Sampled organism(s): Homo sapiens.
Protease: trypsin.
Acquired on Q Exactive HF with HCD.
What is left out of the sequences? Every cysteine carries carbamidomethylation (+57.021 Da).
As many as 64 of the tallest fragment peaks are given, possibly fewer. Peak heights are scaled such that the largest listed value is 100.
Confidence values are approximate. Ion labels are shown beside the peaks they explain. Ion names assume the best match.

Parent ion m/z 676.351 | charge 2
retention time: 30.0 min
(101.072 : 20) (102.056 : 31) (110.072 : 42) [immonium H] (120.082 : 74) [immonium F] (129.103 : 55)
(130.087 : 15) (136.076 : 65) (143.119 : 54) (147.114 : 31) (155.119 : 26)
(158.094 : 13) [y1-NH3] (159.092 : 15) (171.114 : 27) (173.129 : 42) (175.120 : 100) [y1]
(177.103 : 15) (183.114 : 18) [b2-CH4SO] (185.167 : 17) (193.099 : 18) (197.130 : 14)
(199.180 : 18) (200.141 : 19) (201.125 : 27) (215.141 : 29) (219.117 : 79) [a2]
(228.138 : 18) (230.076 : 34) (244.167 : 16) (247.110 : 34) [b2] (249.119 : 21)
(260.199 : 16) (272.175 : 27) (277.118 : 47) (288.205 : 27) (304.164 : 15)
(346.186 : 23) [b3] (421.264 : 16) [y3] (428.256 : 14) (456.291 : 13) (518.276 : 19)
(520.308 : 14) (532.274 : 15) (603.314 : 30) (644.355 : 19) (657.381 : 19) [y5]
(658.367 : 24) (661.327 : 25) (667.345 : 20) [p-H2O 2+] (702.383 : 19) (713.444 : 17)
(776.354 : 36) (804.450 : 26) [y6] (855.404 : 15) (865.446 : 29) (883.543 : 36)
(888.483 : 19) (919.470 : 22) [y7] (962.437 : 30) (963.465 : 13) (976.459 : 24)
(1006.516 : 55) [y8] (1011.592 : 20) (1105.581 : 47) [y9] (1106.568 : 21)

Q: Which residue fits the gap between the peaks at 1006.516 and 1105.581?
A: The two peaks differ by 99.065; this matches valine (V), residue mass 99.068.

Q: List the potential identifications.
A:
1. M(+15.99)VVSDFHVFVR, very strong
Looks chimeric with: QGHFYGETAAVYVAVEER/3 at m/z 676.00, with y2 304.164, y4 532.274, y5 603.314, y6 702.383, y7 865.446